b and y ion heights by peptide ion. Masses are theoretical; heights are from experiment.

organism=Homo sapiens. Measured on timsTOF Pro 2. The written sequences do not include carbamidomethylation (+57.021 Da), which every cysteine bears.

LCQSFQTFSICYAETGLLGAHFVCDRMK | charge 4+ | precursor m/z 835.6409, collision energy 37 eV
274.12 24 b2
402.18 100 b3
489.21 84 b4
549.28 60 y4
636.28 43 b5
667.33 43 y11++
709.31 50 y5
752.38 37 y13++
764.34 24 b6
802.91 54 y14++
808.38 12 y6
865.39 33 b7
867.43 58 y15++
902.95 43 y16++
955.45 23 y7
984.48 58 y17++
1012.46 13 b8
1064.49 61 y18++
1092.51 23 y8
1099.49 4 b9
1121.03 33 y19++
1164.55 53 y20++
1212.57 18 b10
1238.08 38 y21++
1288.61 36 y22++
1333.65 29 y11
1372.60 25 b11

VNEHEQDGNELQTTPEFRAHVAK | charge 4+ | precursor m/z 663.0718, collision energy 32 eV
369.16 68 b6++
455.19 62 b8++
512.21 24 b9++
525.31 19 y5
527.79 78 y9++
576.73 28 b10++
578.32 39 y10++
609.26 40 b5
628.84 69 y11++
633.27 43 b11++
692.87 87 y12++
737.32 51 b6
749.41 100 y13++
813.93 71 y14++
852.35 50 b7
909.37 53 b8
957.53 56 y8
1023.41 14 b9
1054.58 16 y9
1152.46 29 b10
1155.63 21 y10
1265.54 12 b11

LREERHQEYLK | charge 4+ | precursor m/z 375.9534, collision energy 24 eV
270.19 68 b2
342.69 74 b5++
399.24 86 b3
411.22 7 b6++
423.26 39 y3
475.25 100 b7++
528.28 74 b4
539.77 72 b8++
621.30 69 b9++
684.38 50 b5
1354.69 7 b10

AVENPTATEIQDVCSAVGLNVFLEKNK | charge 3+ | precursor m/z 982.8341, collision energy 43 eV
300.16 63 b3
414.20 78 b4
511.25 47 b5
518.29 57 y4
581.33 100 y10++
612.30 46 b6
631.38 34 y5
683.34 30 b7
778.45 33 y6
784.38 15 b8
789.92 42 y14++
877.51 28 y7
896.97 45 y16++
913.43 40 b9
961.00 43 y17++
1017.54 46 y18++
1026.51 48 b10
1082.06 62 y19++
1132.58 33 y20++
1154.57 53 b11
1161.66 26 y10
1168.10 44 y21++
1260.73 22 y11
1267.15 69 y23++
1324.17 62 y24++
1331.77 26 y12
1388.69 25 y25++

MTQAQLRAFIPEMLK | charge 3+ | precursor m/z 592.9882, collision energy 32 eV
233.10 23 b2
260.20 32 y2
309.17 54 y5++
361.15 37 b3
391.24 34 y3
432.19 25 b4
552.82 40 y9++
609.36 45 y10++
617.33 47 y5
673.33 21 b6
673.39 28 y11++
708.91 100 y12++
730.42 23 y6
772.93 41 y13++
823.46 48 y14++
829.43 16 b7
877.49 18 y7
900.47 9 b8
948.52 18 y8
1047.54 9 b9
1160.62 8 b10
1386.72 16 b12
1517.76 22 b13

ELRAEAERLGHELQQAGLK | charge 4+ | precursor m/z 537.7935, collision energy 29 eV
260.20 45 y2
317.22 40 y3
388.26 21 y4
470.27 30 b4
512.28 26 y9++
516.31 35 y5
540.79 20 y10++
563.30 38 b10++
597.34 36 y11++
599.31 54 b5
631.83 100 b11++
644.37 40 y6
670.35 32 b6
696.35 85 b12++
752.90 33 b13++
757.46 44 y7
775.43 25 y14++
799.39 30 b7
816.93 39 b14++
839.95 37 y15++
880.96 29 b15++
886.50 26 y8
944.98 23 b17++
955.50 19 b8
1125.60 8 b10

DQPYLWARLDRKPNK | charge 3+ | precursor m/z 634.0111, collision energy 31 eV
244.09 31 b2
341.15 23 b3
549.33 17 y9++
642.37 21 y10++
642.40 20 y5
698.91 38 y11++
771.91 17 b12++
780.44 28 y12++
820.44 31 b13++
828.97 100 y13++
893.00 28 y14++
1030.51 5 b8

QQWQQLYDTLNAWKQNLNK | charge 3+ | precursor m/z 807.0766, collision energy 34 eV
257.12 18 b2
261.16 48 y2
443.20 52 b3
465.76 42 y7++
501.28 42 y8++
558.30 44 y9++
571.26 36 b4
614.84 30 y10++
616.34 15 y5
665.37 40 y11++
699.32 23 b5
722.88 100 y12++
744.44 40 y6
804.41 38 y13++
812.40 25 b6
860.95 42 y14++
924.98 82 y15++
930.52 16 y7
989.01 54 y16++
1001.55 63 y8
1023.50 19 b16++
1082.05 42 y17++
1115.60 15 y9
1146.08 36 y18++
1228.68 15 y10

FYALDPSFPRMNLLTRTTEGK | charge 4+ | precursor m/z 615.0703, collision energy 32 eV
311.14 60 b2
382.18 18 b3
495.26 46 b4
610.29 28 b5
691.37 26 y6
758.92 89 y13++
792.42 18 y7
832.45 11 y14++
875.97 61 y15++
905.51 22 y8
924.49 100 y16++
962.00 45 b16++
982.01 69 y17++
1038.55 59 y18++
1439.68 6 b12

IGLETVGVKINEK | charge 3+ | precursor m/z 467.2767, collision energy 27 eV
316.19 22 y5++
390.20 21 y3
394.24 19 y7++
443.77 22 y8++
494.30 37 y9++
503.28 15 y4
558.82 43 y10++
613.36 14 b6
615.36 28 y11++
631.38 26 y5
643.87 100 y12++
670.38 14 b7
730.45 24 y6
787.47 37 y7
886.54 19 y8
897.54 9 b9
987.58 27 y9
1116.63 19 y10

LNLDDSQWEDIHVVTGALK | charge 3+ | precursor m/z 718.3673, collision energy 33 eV
412.75 98 y8++
456.25 54 b4
489.30 81 y5
571.27 62 b5
588.37 56 y6
684.37 100 y12++
687.44 35 y7
748.40 41 y13++
791.91 78 y14++
849.43 43 y15++
883.42 53 b15++
906.94 30 y16++
937.58 26 y9
963.48 93 y17++
1003.99 29 b18++
1020.51 78 y18++
1052.61 41 y10
1181.65 29 y11